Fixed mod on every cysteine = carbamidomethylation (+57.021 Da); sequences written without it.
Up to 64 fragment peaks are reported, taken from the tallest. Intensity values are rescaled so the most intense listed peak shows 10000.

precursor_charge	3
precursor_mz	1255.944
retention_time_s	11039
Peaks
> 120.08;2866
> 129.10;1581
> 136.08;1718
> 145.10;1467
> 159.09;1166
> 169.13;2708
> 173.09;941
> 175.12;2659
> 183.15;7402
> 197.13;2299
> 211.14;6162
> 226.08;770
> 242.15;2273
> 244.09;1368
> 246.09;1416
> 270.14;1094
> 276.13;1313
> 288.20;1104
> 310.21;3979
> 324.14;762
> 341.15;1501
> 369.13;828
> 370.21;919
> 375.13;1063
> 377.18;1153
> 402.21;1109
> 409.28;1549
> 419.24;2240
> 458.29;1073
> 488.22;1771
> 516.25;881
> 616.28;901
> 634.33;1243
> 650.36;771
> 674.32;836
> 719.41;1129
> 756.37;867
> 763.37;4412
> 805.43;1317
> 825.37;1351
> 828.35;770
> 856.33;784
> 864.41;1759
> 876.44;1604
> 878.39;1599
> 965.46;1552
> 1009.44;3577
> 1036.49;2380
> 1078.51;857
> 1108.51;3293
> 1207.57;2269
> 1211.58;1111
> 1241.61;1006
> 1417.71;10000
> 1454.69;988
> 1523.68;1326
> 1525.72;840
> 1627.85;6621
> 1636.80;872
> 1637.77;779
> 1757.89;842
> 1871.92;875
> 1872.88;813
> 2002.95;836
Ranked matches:
1) TAPVLWHCAPDFQLQMNEPIPLVVMDETNPFR - secure, 99%
Elemental formula: C170H257N43O48S3; Share of listed intensity explained: 78%; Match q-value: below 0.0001; Protein match: LysR-family transcriptional regulator (hexA, B4EZD2); Position in protein: 168-199
Annotation: y1 (175.12), y3 (419.24), y5 (634.33), y6 (763.37), y7 (878.39), y8 (1009.44), y9 (1108.51), y10 (1207.57), y12 (1417.71), y14 (1627.85), b2 (173.09), b3 (270.14), b7 (805.43), b8 (965.46), b9 (1036.49), b13 (1523.68), b14 (1636.80), y3-17 (402.21), y4-17 (516.25), b6-18 (650.36), a2 (145.10), a3 (242.15), int PV-28 (169.13), int PI-28 (183.15), int PV (197.13), int PI (211.14), int NE-18 (226.08), int NE (244.09), int MN (246.09), int FQ (276.13), int PVL (310.21), int WH (324.14), int NEP (341.15), int HCA (369.13), int MNE (375.13), int PLVV (409.28), int PDFQ (488.22), imm F (120.08), imm W (159.09)

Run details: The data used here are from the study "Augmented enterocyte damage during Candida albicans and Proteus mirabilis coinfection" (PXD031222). Organisms in this study: Candida albicans and Proteus mirabilis HI4320. The study asks why coinfection of enterocytes with Candida albicans and Proteus mirabilis causes more host cell damage than either microbe alone. For proteomics, P. mirabilis was grown in plain cell culture medium (KBM) or in Candida-conditioned KBM (CCM) for 5 h. Bacterial pellets (proteome) and supernatants (secretome) were analysed to compare hemolysin HpmA abundance. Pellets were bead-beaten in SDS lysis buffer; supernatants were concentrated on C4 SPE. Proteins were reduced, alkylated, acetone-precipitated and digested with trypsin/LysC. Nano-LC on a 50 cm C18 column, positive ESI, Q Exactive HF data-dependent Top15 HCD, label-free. Conditions of this sample: strain: HI4320; medium: KBM cell culture medium; treatment: none (unconditioned medium); time: 5 h. Proteolytic enzyme: trypsin. Acquisition was done on Q Exactive HF.